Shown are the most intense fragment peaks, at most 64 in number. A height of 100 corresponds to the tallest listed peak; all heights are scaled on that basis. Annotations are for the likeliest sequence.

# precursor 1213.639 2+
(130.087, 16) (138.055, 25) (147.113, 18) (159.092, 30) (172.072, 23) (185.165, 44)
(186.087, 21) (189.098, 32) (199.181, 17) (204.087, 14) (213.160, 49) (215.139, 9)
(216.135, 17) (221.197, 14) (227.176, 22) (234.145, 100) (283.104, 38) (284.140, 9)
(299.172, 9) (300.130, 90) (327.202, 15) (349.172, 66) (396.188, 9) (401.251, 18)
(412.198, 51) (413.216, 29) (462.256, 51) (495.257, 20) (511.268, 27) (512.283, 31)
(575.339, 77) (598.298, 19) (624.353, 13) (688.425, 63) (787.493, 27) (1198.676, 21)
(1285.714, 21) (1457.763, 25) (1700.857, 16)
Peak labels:
y1 +K	147.113
y2 +S	234.145
y3 +D	349.172
y4 +L	462.256
y5 +L	575.339
y6 +I	688.425
y7 +V	787.493
y10 +PWQ	1198.676
y11 +S	1285.714
y13 +GD	1457.763
y15 +GW	1700.857
b2 +LV	213.160
b3 +N	327.202
b5 +GQ	512.283
y1-NH3	130.087
y2-H2O	216.135
b5-NH3	495.257
a2	185.165
int(NG)	172.072
int(GQ)	186.087
int(IL-CO)	199.181
int(LT)	215.139
int(IL)	227.176
int(PW)	284.140
int(GQL)	299.172
int(NGQ)	300.130
int(PWQ)	412.198
int(NGQL)	413.216
int(PWQV)	511.268
int(PWQVI)	624.353
W immonium	159.092
Proposed peptide: LVNGQLTGWGDSPWQVILLDSK
How sure: 99%
Modified residues: none
Calculated monoisotopic mass: 2425.2642 Da
Cleavages seen: 14 of 21
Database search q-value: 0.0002
Source protein: Vitamin K-dependent protein C (PROC, A0A5F5PZL5)
Position in protein: 436-457
Species: Equus caballus
Observed mass: 2425.263 Da

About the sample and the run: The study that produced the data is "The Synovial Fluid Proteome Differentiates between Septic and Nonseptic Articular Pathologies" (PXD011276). This one is from Equus caballus. Sample details: material: synovial fluid; health: osteoarthritis; extract: ProteoMiner low-abundance protein enrichment, on-bead tryptic digest. The peptides result from digestion with trypsin. Mass spectrometer: Q Exactive.